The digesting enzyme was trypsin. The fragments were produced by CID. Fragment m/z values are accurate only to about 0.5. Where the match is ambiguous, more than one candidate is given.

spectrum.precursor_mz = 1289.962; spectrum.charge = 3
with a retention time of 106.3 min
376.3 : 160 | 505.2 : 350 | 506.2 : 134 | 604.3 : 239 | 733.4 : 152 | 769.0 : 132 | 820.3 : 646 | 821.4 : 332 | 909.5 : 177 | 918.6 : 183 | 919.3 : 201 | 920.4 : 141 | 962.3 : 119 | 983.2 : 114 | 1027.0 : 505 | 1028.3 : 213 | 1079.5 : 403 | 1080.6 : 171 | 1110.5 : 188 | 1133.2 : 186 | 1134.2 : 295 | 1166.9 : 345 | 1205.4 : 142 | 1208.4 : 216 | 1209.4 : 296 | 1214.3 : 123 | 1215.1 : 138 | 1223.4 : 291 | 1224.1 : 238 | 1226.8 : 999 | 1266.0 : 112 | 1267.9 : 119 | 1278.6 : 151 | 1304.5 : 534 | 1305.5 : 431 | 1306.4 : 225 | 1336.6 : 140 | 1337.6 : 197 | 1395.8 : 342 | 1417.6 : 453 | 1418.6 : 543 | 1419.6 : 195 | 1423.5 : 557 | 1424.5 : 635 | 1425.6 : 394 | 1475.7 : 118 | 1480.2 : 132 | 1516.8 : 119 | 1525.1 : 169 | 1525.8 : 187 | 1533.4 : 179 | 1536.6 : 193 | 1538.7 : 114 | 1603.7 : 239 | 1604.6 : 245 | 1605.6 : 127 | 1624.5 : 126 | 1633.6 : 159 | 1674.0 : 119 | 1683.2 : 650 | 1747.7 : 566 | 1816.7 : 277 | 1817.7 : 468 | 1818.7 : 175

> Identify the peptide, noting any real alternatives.
(+229.16)-ETGGTEGTGDAVLGENVSEEGLLSQEC(+57.02)VSEVEK(+229.16)
Match confidence: very high

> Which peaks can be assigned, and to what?
  820.3 y_5
  1423.5 y_10
  1304.5 b_12
  1417.6 b_13
  1305.5 b_12 M+1
  1079.5 y_7
  505.2 y_2
  1166.9 b_22(2+)
  821.4 y_5 M+1
  1223.4 b_23(2+)
  1816.7 b_17
  1604.6 b_15 M+1
  604.3 y_3
  1603.7 b_15
  1208.4 y_8
  919.3 y_6
  1536.6 y_11
  1133.2 y_18(2+)
  918.6 y_14(2+)
  1080.6 y_7 M+1
  1525.1 b_28(2+)
  376.3 y_1
  733.4 y_4
  1205.4 b_11
  920.4 y_6 M+1
  1336.6 y_9
  506.2 y_2 M+1
  769.0 y_11(2+)
  1214.3 b_23-H2O(2+)
  962.3 b_8
  983.2 y_15(2+)

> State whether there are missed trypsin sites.
Count: 0.

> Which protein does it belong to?
A-kinase anchor protein 1, mitochondrial (Akap1, O08715), residues 187 to 219.

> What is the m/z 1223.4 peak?
You are looking at b_23(2+) at m/z 1223.4, which corresponds to the first 23 residues (ETGGTEGTGDAVLGENVSEEGLL), charge 2+.

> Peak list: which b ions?
b8, b11, b12, b13, b15, b17, b22, b23 and b28.